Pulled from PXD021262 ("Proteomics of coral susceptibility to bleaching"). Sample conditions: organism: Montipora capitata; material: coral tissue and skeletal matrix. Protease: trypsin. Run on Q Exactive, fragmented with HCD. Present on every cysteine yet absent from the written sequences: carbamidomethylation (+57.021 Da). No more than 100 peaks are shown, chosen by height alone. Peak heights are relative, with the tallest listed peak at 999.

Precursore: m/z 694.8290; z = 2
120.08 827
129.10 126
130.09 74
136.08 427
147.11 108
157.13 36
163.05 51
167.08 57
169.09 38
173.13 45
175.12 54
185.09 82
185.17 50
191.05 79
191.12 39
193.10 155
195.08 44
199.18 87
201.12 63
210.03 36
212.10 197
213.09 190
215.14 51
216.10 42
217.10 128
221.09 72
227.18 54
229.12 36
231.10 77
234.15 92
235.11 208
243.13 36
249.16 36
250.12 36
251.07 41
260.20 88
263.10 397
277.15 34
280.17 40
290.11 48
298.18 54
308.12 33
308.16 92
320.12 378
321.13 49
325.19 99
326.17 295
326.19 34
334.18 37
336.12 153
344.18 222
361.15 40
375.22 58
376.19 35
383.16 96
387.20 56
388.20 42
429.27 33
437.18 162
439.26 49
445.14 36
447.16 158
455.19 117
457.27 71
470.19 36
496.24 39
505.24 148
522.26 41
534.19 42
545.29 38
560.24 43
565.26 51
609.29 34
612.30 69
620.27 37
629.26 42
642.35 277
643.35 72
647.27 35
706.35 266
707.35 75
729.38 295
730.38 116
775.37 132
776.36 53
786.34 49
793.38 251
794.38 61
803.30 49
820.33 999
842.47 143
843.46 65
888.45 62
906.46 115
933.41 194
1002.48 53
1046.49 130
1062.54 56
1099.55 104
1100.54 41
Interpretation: FDGYLSPSM(ox)DLK
Confidence: 99%
Formula: C62H93N13O21S
Calculated monoisotopic mass: 1387.6330 Da
Intensity explained: 50%
Cleavages seen: 10 of 11
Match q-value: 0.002
Annotation: 120.08: immonium F, 129.10: y1-H2O, 130.09: y1-NH3, 136.08: immonium Y, 147.11: y1, 235.11: a2, 260.20: y2, 263.10: b2, 280.17: LSP-H2O internal, 298.18: LSP internal, 320.12: b3, 321.13: b3 13C, 334.18: GYL internal, 336.12: DGY internal, 375.22: y3, 447.16: PSM(ox)D internal, 505.24: y4-NH3, 522.26: y4, 545.29: y5-CH4SO, 560.24: PSM(ox)DL internal, 609.29: y5, 642.35: y6-CH4SO, 643.35: y6-CH4SO 13C, 706.35: y6, 707.35: y6 13C, 729.38: y7-CH4SO, 730.38: y7-CH4SO 13C, 775.37: y7-H2O, 776.36: y7-H2O 13C, 793.38: y7, 794.38: y7 13C, 842.47: y8-CH4SO, 843.46: y8-CH4SO 13C, 888.45: y8-H2O, 906.46: y8, 1062.54: y10-CH4SO